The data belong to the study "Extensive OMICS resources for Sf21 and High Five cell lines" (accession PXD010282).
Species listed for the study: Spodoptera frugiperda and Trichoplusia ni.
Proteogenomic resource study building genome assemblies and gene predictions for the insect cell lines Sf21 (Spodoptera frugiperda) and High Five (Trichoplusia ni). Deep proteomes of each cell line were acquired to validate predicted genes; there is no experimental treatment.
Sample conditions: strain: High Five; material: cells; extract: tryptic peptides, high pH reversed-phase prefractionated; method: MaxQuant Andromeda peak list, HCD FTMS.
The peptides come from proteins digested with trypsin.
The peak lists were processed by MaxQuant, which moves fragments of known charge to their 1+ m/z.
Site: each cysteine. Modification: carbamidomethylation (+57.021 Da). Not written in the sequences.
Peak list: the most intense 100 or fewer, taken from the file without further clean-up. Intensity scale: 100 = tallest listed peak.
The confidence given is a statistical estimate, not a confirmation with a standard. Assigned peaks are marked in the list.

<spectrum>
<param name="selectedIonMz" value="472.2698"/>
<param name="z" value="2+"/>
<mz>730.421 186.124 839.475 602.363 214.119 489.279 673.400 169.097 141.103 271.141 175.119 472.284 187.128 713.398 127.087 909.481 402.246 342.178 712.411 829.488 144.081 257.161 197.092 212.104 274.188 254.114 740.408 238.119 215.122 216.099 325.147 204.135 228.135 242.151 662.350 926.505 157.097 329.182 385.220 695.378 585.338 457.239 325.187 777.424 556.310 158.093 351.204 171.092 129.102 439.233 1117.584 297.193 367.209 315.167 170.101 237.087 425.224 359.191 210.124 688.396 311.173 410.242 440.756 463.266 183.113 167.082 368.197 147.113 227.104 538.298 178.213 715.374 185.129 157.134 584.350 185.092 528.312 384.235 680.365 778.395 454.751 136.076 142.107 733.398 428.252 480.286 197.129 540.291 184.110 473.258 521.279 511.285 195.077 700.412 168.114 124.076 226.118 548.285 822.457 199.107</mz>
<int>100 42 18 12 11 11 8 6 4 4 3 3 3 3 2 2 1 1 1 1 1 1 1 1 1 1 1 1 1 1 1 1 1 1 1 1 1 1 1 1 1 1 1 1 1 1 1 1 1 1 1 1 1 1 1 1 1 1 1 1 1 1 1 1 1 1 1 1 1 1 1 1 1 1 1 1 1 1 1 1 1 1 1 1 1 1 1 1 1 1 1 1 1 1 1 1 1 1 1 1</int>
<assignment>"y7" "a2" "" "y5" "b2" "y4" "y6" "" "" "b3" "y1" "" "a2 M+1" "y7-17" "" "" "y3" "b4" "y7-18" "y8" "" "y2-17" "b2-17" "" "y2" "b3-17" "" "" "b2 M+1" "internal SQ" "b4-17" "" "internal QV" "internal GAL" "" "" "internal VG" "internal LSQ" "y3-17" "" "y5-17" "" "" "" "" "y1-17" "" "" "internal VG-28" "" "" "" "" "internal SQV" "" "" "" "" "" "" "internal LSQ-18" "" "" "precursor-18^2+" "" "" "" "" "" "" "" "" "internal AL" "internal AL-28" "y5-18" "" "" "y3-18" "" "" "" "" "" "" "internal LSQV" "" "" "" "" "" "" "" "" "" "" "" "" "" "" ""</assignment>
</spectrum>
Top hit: NVGALSQVR (high, 99%)
Modifications: none
Chemical formula: C39H70N14O13
Error: +0.4 ppm
Source protein: Mitochondrial import receptor subunit TOM70 (LOC113497203, A0A7E5VVS0)